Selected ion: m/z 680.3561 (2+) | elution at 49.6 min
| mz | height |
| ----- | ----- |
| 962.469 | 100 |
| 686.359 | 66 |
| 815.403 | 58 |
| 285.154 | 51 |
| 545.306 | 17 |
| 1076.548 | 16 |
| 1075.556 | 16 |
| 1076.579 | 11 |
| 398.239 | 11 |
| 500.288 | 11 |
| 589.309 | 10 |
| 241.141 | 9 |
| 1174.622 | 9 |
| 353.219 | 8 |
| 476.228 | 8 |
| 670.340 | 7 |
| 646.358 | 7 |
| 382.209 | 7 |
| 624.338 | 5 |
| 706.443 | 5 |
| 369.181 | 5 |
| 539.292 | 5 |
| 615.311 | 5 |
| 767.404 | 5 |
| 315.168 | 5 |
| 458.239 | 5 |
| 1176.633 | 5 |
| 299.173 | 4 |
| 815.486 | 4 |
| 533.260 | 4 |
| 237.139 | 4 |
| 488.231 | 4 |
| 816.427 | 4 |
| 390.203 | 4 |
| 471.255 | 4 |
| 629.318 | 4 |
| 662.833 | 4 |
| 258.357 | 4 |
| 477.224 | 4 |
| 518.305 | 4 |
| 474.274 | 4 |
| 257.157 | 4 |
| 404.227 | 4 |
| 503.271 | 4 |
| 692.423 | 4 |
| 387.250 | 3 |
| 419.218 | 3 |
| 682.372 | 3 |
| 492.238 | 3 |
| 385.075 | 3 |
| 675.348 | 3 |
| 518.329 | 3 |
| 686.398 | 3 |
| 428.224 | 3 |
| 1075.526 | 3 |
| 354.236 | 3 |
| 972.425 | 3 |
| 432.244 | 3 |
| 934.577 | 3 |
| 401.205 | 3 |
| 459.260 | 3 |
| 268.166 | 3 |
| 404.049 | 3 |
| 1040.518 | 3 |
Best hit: ANVLFEPLWDR
Posterior probability: 99%
PTMs: none
Chemical formula: C64H94N16O17
Error: -0.5 ppm
Share of listed intensity explained: 60%
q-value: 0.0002
Protein: Glucose-6-phosphate 1-dehydrogenase (zwf, A0A0H3C940)
Position in protein: 193-203
Protein's organism: Caulobacter vibrioides
Measured neutral mass: 1358.698 Da
Peaks accounted for: y7 = 962.469, y5 = 686.359, y6 = 815.403, b3 = 285.154, b5 = 545.306, y8 = 1075.556, b4 = 398.239, y4 = 589.309, y9 = 1174.622, y3 = 476.228, LFE internal = 390.203, a3 = 257.157

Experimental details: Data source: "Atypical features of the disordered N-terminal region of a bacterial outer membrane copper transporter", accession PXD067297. Derived from Caulobacter vibrioides NA1000. Sample conditions: strain: NA1000; medium: PYE. Digestion protease: trypsin. Mass spectrometer: timsTOF Pro.